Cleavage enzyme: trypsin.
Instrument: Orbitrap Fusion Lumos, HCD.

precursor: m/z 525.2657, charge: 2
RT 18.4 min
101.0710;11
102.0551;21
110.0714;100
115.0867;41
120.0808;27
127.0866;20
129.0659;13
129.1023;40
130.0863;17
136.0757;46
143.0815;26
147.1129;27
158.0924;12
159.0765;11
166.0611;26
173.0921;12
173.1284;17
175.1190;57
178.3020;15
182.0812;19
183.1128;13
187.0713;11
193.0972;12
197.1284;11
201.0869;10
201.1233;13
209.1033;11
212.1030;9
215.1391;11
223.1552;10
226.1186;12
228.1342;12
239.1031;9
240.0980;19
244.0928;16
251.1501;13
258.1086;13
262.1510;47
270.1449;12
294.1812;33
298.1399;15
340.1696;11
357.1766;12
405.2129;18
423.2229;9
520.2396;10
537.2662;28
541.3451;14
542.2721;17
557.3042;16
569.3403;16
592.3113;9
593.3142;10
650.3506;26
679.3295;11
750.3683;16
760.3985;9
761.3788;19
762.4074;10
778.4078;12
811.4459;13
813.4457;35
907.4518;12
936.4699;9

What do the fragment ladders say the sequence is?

The precursor at m/z 525.2657, charge 2+, has a neutral mass of 1048.517 Da.

y ions: C-terminus first, starting mass water plus a proton (19.018):
y1 147.1129: +128.0951 = K
y2 294.1812: +147.0683 = F
y3 423.2229: +129.0417 = E
y4 537.2662: +114.0433 = N
y5 650.3506: +113.0844 = L/I
y6 778.4078: +128.0572 = Q
y7 907.4518: +129.0440 = E
MH+ minus the last y ion: 142.07 = tentatively A + A

That gives (142.07 Da)EQLNEFK; these steps do not settle the rest. Leu and Ile weigh the same, so both are written L.

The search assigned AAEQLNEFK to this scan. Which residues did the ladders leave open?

142.07: AA, 142.074 by calculation
The peptide's calculated mass is 1048.519 Da.

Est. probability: 99%
Assigned peaks:
m/z 101.0710: Q immonium
m/z 102.0551: E immonium
m/z 115.0867: a2
m/z 120.0808: F immonium
m/z 129.1023: y1-H2O
m/z 130.0863: y1-NH3
m/z 143.0815: b2
m/z 147.1129: y1
m/z 294.1812: y2
m/z 357.1766: internal LNE
m/z 405.2129: y3-H2O
m/z 423.2229: y3
m/z 520.2396: y4-NH3
m/z 537.2662: y4
m/z 650.3506: y5
m/z 760.3985: y6-H2O
m/z 761.3788: y6-NH3
m/z 778.4078: y6
m/z 907.4518: y7